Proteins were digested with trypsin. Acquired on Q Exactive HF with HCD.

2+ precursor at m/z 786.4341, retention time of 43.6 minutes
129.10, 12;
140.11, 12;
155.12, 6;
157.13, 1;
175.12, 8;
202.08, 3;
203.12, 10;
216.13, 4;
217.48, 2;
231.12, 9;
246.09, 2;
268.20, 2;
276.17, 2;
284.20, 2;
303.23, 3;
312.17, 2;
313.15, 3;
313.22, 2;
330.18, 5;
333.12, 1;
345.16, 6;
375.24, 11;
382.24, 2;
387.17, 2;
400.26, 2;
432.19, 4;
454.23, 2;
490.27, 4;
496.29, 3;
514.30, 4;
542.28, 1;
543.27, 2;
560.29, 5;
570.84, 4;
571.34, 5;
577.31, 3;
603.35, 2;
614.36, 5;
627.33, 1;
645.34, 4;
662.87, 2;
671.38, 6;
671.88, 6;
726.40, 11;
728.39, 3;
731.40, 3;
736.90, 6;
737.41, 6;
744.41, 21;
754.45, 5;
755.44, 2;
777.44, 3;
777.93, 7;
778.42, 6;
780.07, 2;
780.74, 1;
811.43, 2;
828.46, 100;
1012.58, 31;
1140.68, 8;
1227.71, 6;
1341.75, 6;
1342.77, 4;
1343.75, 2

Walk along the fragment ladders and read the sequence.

Precursor at m/z 786.4341 and 2+, hence neutral mass 1570.854 Da.

y ions in order from the C-terminus, measured from water plus a proton (19.018):
y1 175.12: +156.10 = R
y2 276.17: +101.05 = T
y3 375.24: +99.07 = V
y4 490.27: +115.03 = D
y5 603.35: +113.08 = L/I
y6 731.40: +128.05 = Q
y7 828.46: +97.06 = P
y 1012.58: +184.12 = a gap consistent with A + L/I
y 1140.68: +128.10 = K
y 1227.71: +87.03 = S
y 1341.75: +114.04 = N
Between the last y ion and the whole peptide (MH+): 230.11 = a gap consistent with M + V

b ladder (N-terminus first), start = proton (1.007):
b2 231.12: +230.11 = a gap consistent with M + V
b3 345.16: +114.04 = N
b4 432.19: +87.03 = S
b5 560.29: +128.10 = K
b 744.41: +184.12 = a gap consistent with A + L/I

The steps fix [gap 230.11]NSK[gap 184.12]PQLDVTR, where a mass stands for residues that they leave open. Read L as L or I.

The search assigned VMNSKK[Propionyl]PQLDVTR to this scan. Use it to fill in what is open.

- VM: calculated 230.109, observed 230.11
- K[Propionyl]: calculated 184.121, observed 184.12
The whole peptide comes to 1570.850 Da, against 1570.854 measured.

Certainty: 90%
Fragment assignments: 828.46 -> y7, 1012.58 -> y8, 744.41 -> b6, 726.40 -> b6-H2O, 375.24 -> y3, 203.12 -> a2, 231.12 -> b2, 175.12 -> y1, 1140.68 -> y9, 777.93 -> prec-NH3 2+, 345.16 -> b3, 1341.75 -> y11, 1227.71 -> y10, 671.88 -> y11 2+ isotope, 736.90 -> y12 2+, 671.38 -> y11 2+, 330.18 -> internal NSK, 614.36 -> y10 2+, 560.29 -> b5, 571.34 -> y9 2+ isotope, 216.13 -> internal SK, 432.19 -> b4, 490.27 -> y4, 570.84 -> y9 2+, 514.30 -> internal NSKK[Propionyl], 731.40 -> y6, 202.08 -> internal NS, 728.39 -> y12-NH3 2+, 662.87 -> y11-NH3 2+, 603.35 -> y5, 811.43 -> y7-NH3, 382.24 -> internal SKK[Propionyl]-H2O, 276.17 -> y2, 246.09 -> internal MN, 400.26 -> internal SKK[Propionyl], 313.22 -> internal KK[Propionyl], 312.17 -> internal NSK-H2O, 454.23 -> internal PQLD, 333.12 -> internal MNS, 542.28 -> b5-H2O